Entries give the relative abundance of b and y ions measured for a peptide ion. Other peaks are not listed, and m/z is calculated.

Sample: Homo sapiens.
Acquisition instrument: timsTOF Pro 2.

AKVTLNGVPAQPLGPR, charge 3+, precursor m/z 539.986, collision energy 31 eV
[329.193, 4087] [y3];
[418.243, 3796] [y8^2];
[442.277, 3284] [y4];
[513.340, 1606] [b5];
[539.330, 10000] [y5];
[540.314, 3796] [b11^2];
[627.382, 730] [b6];
[660.375, 803] [y13^2];
[667.389, 3650] [y6];
[684.404, 1678] [b7];
[738.426, 1752] [y7];
[783.472, 1970] [b8];
[835.478, 5620] [y8];
[1079.621, 1898] [b11]

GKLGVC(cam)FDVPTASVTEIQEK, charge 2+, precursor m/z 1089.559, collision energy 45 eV
[299.208, 10000] [b3];
[404.214, 883] [y3];
[455.298, 5073] [b5];
[517.298, 1544] [y4];
[615.328, 3015] [b6];
[646.341, 1691] [y5];
[747.388, 2793] [y6];
[762.397, 5220] [b7];
[846.457, 4927] [y7];
[877.424, 4265] [b8];
[976.492, 1838] [b9];
[1105.573, 1544] [y10];
[1174.593, 1912] [b11];
[1202.626, 3088] [y11];
[1245.630, 735] [b12];
[1301.695, 1765] [y12];
[1532.778, 735] [b15];
[1563.790, 2059] [y14]

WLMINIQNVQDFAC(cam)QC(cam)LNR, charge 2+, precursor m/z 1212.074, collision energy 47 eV
[300.171, 10000] [b2];
[431.211, 4395] [b3];
[658.338, 1515] [b5];
[771.422, 1818] [b6];
[850.366, 5303] [y6];
[1068.471, 1515] [y8];
[1112.592, 1666] [b9];
[1240.651, 4395] [b10];
[1311.557, 1515] [y10];
[1524.668, 3789] [y12];
[1652.727, 3181] [y13]

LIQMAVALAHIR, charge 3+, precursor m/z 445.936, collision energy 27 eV
[213.135, 9502] [y3^2];
[248.653, 3916] [y4^2];
[288.203, 2084] [y2];
[340.714, 5835] [y6^2];
[390.248, 10000] [y7^2];
[425.262, 5166] [y3];
[496.299, 3333] [y4];
[557.312, 3000] [b5];
[609.383, 5249] [y5];
[680.420, 3916] [y6];
[779.489, 3501] [y7];
[850.526, 3667] [y8];
[981.566, 3584] [y9]

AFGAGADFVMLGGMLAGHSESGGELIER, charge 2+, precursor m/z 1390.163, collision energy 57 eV
[590.257, 3250] [b7];
[716.394, 2500] [y6];
[737.325, 2500] [b8];
[1080.518, 3000] [b11];
[1213.581, 10000] [y11];
[1270.602, 2749] [y12];
[1341.639, 2749] [y13];
[1699.807, 7002] [y17]

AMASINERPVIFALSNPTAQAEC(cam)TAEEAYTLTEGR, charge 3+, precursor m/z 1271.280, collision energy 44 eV
[361.183, 1205] [y3];
[462.231, 10000] [y4];
[575.315, 2891] [y5];
[665.353, 3735] [b12^2];
[676.362, 4578] [y6];
[839.426, 1205] [y7];
[957.001, 5903] [b18^2];
[992.520, 8916] [b19^2];
[1049.473, 3013] [y19^2];
[1092.068, 1205] [b21^2];
[1106.495, 6387] [y20^2];
[1156.589, 1326] [b22^2];
[1168.548, 4819] [y10];
[1182.630, 3374] [b11];
[1315.606, 1326] [y24^2];
[1387.168, 3494] [b26^2];
[1400.735, 1326] [b13];
[1451.689, 2410] [b27^2];
[1470.208, 5059] [y27^2];
[1487.208, 2529] [b28^2];
[1513.820, 2771] [b14]

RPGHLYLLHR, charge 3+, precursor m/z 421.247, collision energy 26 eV
[269.677, 5513] [y4^2];
[311.183, 9102] [b3];
[312.178, 5771] [y2];
[425.262, 10000] [y3];
[448.242, 6538] [b4];
[538.346, 8462] [y4];
[553.317, 3845] [y9^2];
[561.326, 5640] [b5];
[701.409, 2563] [y5];
[724.389, 3718] [b6];
[814.493, 1282] [y6]